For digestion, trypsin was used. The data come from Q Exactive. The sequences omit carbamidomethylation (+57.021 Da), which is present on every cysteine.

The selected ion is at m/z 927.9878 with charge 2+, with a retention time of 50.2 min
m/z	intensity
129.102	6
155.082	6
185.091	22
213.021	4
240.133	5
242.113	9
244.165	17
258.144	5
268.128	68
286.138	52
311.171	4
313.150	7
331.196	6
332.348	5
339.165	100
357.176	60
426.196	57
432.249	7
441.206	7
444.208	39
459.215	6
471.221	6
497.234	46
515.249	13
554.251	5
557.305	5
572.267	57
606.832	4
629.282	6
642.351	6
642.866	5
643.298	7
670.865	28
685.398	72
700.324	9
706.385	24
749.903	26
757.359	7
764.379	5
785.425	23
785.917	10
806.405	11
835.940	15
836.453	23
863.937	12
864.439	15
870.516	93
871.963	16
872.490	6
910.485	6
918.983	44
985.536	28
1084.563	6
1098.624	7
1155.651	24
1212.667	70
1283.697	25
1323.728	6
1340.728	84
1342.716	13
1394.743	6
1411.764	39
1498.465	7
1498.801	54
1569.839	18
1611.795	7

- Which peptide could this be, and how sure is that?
  [+42.0106]-AATASAGAGGIDGKPRTSPK
P(correct): 99%
Next best: none in contention

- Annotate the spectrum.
  y2: 244.165
y3: 331.196
y4: 432.249
y6: 685.398
y8: 870.516
y9: 985.536
y10: 1098.624
y11: 1155.651
y12: 1212.667
y12²⁺: 606.832
y13: 1283.697
y13²⁺: 642.351
y14: 1340.728
y14²⁺: 670.865
y15: 1411.764
y15²⁺: 706.385
y16: 1498.801
y16²⁺: 749.903
y17: 1569.839
y17²⁺: 785.425
y18²⁺: 835.940
b2: 185.091
b3: 286.138
b4: 357.176
b5: 444.208
b6: 515.249
b7: 572.267
b8: 643.298
b9: 700.324
b10: 757.359
b18: 1611.795
b18²⁺: 806.405
y1-H2O: 129.102
y15-NH3: 1394.743
b3-H2O: 268.128
b4-H2O: 339.165
b5-H2O: 426.196
b6-H2O: 497.234
b7-H2O: 554.251
a3: 258.144
precursor-H2O²⁺: 918.983